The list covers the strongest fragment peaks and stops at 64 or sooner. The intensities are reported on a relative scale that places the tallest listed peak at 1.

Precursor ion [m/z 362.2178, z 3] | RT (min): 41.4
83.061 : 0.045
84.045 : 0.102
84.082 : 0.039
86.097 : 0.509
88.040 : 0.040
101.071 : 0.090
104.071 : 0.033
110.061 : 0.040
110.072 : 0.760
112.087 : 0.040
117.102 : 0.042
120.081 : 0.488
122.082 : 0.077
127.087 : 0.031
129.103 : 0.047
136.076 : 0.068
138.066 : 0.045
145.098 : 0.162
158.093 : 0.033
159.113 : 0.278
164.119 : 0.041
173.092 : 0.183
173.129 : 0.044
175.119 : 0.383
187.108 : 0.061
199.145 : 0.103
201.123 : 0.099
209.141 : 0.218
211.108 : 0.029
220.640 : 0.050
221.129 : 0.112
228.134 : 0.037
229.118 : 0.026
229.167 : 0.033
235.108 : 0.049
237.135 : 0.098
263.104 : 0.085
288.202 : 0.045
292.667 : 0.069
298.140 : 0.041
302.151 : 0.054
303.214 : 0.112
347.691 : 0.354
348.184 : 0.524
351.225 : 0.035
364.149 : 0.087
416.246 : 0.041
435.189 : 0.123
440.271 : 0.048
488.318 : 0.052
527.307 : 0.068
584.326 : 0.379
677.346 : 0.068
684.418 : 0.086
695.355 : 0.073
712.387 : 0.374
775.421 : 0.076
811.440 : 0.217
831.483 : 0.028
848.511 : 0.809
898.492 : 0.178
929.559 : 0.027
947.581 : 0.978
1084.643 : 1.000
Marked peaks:
y1 175.119
y2 288.202
y4 488.318
y6^2+ 351.225
y7 848.511
y8 947.581
b2 237.135
y1-17 158.093
y6-17 684.418
y7-17 831.483
y7-17^2+ 416.246
a2 209.141
p 1084.643
internal SL-28 173.129
internal SL 201.123
immonium L/I 86.097
immonium H 110.072
immonium R-17 112.087
immonium F 120.081
Top candidate: HVFGRSLLR [0.99]
Mods: none | Molecular formula: C49H81N17O11 | Calculated mass: 1083.6301 Da | Error: +1.3 ppm | Explained intensity: 54% | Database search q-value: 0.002 | Protein: Histone acetyltransferase KAT2A (KAT2A, Q92830) | Position in protein: 315-323 | Taxon: Homo sapiens | Observed mass: 1083.632 Da

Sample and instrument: The sample derives from Homo sapiens. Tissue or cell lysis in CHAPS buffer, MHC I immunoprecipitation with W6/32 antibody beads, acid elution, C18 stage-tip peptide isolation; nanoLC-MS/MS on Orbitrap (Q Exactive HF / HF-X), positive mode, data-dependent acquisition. Sample conditions: extract: MHC class I immunoprecipitated peptides. There was no protease digestion in this experiment.